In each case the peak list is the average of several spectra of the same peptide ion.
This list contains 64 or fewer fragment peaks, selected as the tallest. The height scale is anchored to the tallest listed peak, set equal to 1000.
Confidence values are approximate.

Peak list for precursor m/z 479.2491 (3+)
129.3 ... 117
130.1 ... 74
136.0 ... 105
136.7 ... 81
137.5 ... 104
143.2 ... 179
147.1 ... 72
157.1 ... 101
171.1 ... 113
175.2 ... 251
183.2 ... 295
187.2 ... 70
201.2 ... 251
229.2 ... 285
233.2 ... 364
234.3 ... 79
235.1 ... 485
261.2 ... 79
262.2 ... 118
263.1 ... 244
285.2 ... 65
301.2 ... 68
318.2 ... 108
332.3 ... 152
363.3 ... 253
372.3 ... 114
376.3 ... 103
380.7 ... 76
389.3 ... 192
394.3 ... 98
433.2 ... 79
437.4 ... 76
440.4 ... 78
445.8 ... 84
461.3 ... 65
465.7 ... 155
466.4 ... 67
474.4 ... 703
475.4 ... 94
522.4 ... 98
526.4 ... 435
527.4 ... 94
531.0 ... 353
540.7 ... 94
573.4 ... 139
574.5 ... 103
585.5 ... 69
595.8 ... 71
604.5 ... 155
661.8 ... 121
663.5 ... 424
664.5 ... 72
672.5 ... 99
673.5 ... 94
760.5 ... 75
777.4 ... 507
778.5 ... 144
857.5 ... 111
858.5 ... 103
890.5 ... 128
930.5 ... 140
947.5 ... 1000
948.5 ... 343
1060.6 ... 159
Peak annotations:
m/z 175.2: y(1)+ +R
m/z 262.2: y(2)+ +S
m/z 363.3: y(3)+ +T
m/z 526.4: y(4)+ +Y
m/z 663.5: y(5)+ +H
m/z 332.3: y(5)++
m/z 777.4: y(6)+ +N
m/z 389.3: y(6)++
m/z 890.5: y(7)+ +L
m/z 445.8: y(7)++
m/z 947.5: y(8)+ +G
m/z 474.4: y(8)++
m/z 1060.6: y(9)+ +I
m/z 531.0: y(9)++
m/z 604.5: y(10)++ +F
m/z 661.8: y(11)++ +D
m/z 229.2: b(2)+ +ID
m/z 376.3: b(3)+ +F
m/z 157.1: y(1)-H2O+
m/z 760.5: y(6)-NH3+
m/z 930.5: y(8)-NH3+
m/z 201.2: a(2)+
m/z 461.3: a(4)+
m/z 527.4: y(4)+ isotope
m/z 664.5: y(5)+ isotope
m/z 778.5: y(6)+ isotope
m/z 948.5: y(8)+ isotope
Leading candidate: IDFIGLNHYTSR, confident, 99%
Molecular formula: C65H98N18O19; Monoisotopic mass: 1434.7256 Da; Matched intensity: 60%

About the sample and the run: Sample species: Zea mays. Fragmented by HCD. The fragment scans are low resolution (about ±0.5 m/z).